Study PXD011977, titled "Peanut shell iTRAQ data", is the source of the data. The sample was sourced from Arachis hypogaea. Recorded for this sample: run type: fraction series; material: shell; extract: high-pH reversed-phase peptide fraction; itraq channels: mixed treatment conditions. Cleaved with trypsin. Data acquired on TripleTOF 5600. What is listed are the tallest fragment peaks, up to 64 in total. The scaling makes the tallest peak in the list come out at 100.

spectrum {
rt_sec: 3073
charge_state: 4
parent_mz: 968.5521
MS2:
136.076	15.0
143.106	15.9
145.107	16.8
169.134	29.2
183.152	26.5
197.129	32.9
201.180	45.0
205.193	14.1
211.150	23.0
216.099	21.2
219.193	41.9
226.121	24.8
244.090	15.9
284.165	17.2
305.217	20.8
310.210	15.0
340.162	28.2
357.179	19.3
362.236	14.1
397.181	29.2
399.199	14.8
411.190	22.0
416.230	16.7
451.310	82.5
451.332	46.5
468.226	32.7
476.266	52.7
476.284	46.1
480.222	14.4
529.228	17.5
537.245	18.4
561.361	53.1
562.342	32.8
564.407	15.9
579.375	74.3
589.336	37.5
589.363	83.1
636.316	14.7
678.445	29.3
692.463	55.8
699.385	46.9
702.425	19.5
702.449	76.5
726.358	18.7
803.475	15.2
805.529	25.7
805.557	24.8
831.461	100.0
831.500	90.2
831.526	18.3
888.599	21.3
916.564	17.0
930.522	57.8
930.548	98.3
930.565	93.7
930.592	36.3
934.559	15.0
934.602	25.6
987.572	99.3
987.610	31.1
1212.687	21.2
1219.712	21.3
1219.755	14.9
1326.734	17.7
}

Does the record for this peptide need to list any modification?
Yes. Modification list: an iTRAQ 8-plex tag on the N-terminus and an iTRAQ 8-plex tag on K31.

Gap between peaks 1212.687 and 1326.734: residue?
The residue mass of asparagine (N) is 114.043, which matches the gap of 114.047.

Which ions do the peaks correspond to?
y(1) 451.31, y(2) 579.38, y(3) 692.46, y(4) 805.56, y(5) 934.60, y(8) 1219.71, b(1) 362.24, b(2) 476.28, b(3) 589.36, b(4) 702.45, b(5) 831.50, b(6) 930.55, b(7) 987.57, b(9) 1212.69, b(10) 1326.73, y(2)-NH3 562.34, y(5)-H2O 916.56, a(3) 561.36, PV-CO internal 169.13, PV internal 197.13, SQ internal 216.10, PQ internal 226.12, PQN internal 340.16, LNE internal 357.18, GPQN internal 397.18

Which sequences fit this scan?
[+304.2054]-GNILEVGPQNASQVTLSSPVLNEGDLELLQK[+304.2054] [99%]